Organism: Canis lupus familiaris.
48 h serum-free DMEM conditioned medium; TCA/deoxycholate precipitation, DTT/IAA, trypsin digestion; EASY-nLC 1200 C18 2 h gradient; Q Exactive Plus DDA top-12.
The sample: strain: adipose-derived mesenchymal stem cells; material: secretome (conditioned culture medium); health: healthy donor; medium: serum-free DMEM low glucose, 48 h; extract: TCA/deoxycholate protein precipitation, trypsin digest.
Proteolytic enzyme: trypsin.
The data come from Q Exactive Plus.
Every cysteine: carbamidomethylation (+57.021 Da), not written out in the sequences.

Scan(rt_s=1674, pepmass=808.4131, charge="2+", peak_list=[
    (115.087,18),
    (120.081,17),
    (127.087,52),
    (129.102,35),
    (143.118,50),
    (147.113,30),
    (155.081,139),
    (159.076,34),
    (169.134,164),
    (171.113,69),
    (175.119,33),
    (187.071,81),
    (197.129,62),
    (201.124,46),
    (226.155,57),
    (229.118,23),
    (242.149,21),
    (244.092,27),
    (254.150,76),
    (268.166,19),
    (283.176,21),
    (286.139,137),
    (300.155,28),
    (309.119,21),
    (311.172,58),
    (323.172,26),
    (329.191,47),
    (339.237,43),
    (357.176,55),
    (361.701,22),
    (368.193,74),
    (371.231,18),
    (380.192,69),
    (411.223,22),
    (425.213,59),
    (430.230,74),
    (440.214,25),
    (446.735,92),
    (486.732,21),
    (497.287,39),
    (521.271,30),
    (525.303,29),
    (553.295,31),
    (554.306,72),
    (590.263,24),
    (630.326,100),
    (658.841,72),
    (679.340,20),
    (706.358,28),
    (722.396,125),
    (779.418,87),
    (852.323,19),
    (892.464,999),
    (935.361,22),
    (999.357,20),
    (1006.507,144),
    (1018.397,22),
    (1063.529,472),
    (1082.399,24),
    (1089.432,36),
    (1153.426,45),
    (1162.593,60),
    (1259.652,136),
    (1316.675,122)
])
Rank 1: GEIGPVGNP[Oxidation]GPAGPAGPR
Match probability: 0.90
Mods: oxidation on P9
Calculated mass: 1614.8114 Da
Mass error: +0.1 ppm
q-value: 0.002
Species: Canis lupus
Precursor neutral mass: 1614.812 Da
Residues the ladder does not order: G1-E2, P11-A12, P14-A15, G16-P17
Assigned peaks:
127.09,internal GP-CO
143.12,internal IG-CO
155.08,internal GP
159.08,a2
169.13,internal PV-CO
171.11,internal IG
175.12,y1
187.07,b2
197.13,internal PV
254.15,internal GPV
268.17,internal IGP
300.16,b3
311.17,internal GPVG
323.17,internal PAGP
329.19,y3
357.18,b4
368.19,internal PVGN
446.74,y10^2+
497.29,y5
525.30,a6
553.30,b6
554.31,y6
630.33,y14^2+
658.84,y15^2+
706.36,b8-H2O
722.40,y8
779.42,y9
892.46,y10
1006.51,y11
1063.53,y12
1162.59,y13
1259.65,y14
1316.68,y15